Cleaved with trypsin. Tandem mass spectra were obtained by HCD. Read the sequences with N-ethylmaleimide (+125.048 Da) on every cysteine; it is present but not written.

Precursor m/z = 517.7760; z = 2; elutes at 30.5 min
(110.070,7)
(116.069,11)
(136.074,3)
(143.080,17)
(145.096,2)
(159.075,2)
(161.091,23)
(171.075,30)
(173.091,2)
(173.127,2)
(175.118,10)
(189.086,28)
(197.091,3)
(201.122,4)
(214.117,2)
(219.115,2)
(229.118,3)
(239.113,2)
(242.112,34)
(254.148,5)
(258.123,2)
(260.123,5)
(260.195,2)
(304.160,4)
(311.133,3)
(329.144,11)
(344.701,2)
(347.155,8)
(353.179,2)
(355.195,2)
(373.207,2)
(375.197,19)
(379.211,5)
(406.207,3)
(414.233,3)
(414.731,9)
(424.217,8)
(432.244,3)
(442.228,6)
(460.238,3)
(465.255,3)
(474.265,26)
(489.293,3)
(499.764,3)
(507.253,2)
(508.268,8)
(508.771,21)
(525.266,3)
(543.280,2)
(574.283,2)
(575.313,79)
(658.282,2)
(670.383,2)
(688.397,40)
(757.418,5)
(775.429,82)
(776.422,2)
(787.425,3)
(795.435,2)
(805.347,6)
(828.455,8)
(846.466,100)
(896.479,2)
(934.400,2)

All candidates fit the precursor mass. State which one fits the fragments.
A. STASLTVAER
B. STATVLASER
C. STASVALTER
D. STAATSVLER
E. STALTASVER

Answer A: STASLTVAER. Totals of matched b and y ions: 13 for A, 9 for B, 10 for C, 7 for D and 8 for E.

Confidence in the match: secure, 99%
Assigned peaks:
- 846.47: y8
- 775.43: y7
- 575.31: y5
- 688.40: y6
- 242.11: b3-H2O
- 171.08: b2-H2O
- 189.09: b2
- 474.27: y4
- 161.09: a2
- 508.77: p-H2O++
- 375.20: y3
- 329.14: b4-H2O
- 175.12: y1
- 414.73: y8-H2O++
- 828.46: y8-H2O
- 347.16: b4
- 442.23: b5-H2O
- 757.42: y7-H2O
- 260.12: b3
- 379.21: y7-H2O++
- 201.12: internal-SL
- 304.16: y2
- 432.24: a5
- 460.24: b5
- 465.26: y9-H2O++
- 173.13: internal-SL-CO
- 543.28: b6-H2O
- 159.08: internal-AS
- 344.70: y6++
- 173.09: internal-TA
- 145.10: internal-TA-CO
- 373.21: internal-TASL
- 670.38: y6-H2O